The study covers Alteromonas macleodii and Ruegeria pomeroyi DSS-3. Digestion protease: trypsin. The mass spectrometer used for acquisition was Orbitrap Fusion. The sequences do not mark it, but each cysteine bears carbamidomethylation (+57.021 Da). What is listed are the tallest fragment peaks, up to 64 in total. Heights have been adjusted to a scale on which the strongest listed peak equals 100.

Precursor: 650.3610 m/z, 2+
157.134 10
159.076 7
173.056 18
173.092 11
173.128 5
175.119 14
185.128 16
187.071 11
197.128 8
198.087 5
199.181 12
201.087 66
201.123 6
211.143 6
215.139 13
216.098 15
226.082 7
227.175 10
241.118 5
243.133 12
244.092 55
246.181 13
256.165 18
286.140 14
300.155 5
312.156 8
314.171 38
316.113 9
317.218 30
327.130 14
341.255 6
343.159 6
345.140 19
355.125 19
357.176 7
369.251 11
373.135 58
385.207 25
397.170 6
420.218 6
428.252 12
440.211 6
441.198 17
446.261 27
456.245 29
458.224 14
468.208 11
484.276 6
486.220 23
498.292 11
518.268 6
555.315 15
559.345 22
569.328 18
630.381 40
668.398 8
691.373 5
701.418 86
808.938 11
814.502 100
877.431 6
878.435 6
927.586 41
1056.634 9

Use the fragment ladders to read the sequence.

Given a precursor m/z of 650.3610 and a charge of 2+, the neutral mass equals 1298.707 Da.

Here is the y series, read from the C-terminus and starting from water plus a proton (19.018):
y2 246.181: +227.163 = a gap that fits K + V (order open)
y3 317.218: +71.037 = A
y4 446.261: +129.043 = E
y5 559.345: +113.084 = L/I
y6 630.381: +71.036 = A
y7 701.418: +71.037 = A
y8 814.502: +113.084 = L/I
y9 927.586: +113.084 = L/I
y10 1056.634: +129.048 = E
Step from the last y ion to MH+: 243.08 = a gap that fits D + Q, or E + N (order open)

The b series is read from the N-terminus and starts from a proton (1.007):
b2 173.056: +172.049 = a gap that fits D + G (order open)
b3 244.092: +71.036 = A
b4 373.135: +129.043 = E
b5 486.220: +113.085 = L/I

Reading, N- to C-terminus: [172.049 Da]AELLAALEA[227.163 Da] (unresolved stretches are given as masses). Read L as L or I.

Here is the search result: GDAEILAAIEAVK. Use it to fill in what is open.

Gap 172.049 -> GD (172.048)
Gap 227.163 -> VK (227.163)
Peptide mass: 1298.708 Da (calculated).

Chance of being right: 0.99
Matched peaks: 246.18 (y2); 317.22 (y3); 446.26 (y4); 559.35 (y5); 630.38 (y6); 701.42 (y7); 814.50 (y8); 927.59 (y9); 1056.63 (y10); 173.06 (b2); 244.09 (b3); 373.14 (b4); 486.22 (b5); 428.25 (y4-H2O); 226.08 (b3-H2O); 355.13 (b4-H2O); 468.21 (b5-H2O); 216.10 (a3); 345.14 (a4); 458.22 (a5); 157.13 (LA-CO internal); 159.08 (DA-CO internal); 173.09 (AE-CO internal); 185.13 (LA internal); 187.07 (DA internal); 199.18 (IL-CO internal); 201.09 (AE internal); 215.14 (EI-CO internal); 227.18 (IL internal); 243.13 (EI internal); 256.17 (LAA internal); 300.16 (EAV internal); 314.17 (AEI internal); 316.11 (DAE internal); 369.25 (ILAA internal); 385.21 (AAIE internal)